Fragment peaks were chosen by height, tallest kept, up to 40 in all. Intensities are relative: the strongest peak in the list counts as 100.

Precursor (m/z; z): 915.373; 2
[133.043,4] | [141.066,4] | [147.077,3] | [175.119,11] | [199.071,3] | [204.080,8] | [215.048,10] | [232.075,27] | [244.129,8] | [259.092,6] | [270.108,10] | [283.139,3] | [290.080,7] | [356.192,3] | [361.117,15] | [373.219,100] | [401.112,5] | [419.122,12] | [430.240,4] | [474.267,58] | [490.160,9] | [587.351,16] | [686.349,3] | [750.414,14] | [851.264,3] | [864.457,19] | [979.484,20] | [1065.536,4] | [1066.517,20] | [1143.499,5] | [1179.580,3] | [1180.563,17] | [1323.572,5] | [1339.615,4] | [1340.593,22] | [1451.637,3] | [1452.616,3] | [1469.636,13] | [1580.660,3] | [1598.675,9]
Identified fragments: [(175.119, "y1 +R"), (373.219, "y3 +PT"), (474.267, "y4 +T"), (587.351, "y5 +L"), (750.414, "y6 +Y"), (864.457, "y7 +N"), (979.484, "y8 +N[Deamidated]"), (1066.517, "y9 +S"), (1180.563, "y10 +N"), (1340.593, "y11 +C[Carbamidomethyl]"), (1469.636, "y12 +E"), (1598.675, "y13 +E"), (232.075, "b2 +AC[Carbamidomethyl]"), (361.117, "b3 +E"), (490.160, "b4 +E"), (851.264, "b7 +C[Carbamidomethyl]NS"), (356.192, "y3-NH3"), (1323.572, "y11-NH3"), (1452.616, "y12-NH3"), (1580.660, "y13-H2O"), (204.080, "a2"), (259.092, "internal EE"), (290.080, "internal C[Carbamidomethyl]E"), (401.112, "internal C[Carbamidomethyl]EE-H2O"), (419.122, "internal C[Carbamidomethyl]EE"), (133.043, "imm C(cam)")]
Peptide: AC[Carbamidomethyl]EEC[Carbamidomethyl]NSN[Deamidated]NYLTPTR (95%)
Molecular formula: C72H112N22O30S2 | Species: Giardia intestinalis

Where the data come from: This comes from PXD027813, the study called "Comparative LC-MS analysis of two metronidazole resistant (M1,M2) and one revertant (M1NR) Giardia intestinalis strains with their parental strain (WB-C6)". Derived from Giardia lamblia ATCC 50803. The proteins underwent trypsin digestion. Instrument: Q Exactive Plus; fragmentation: HCD.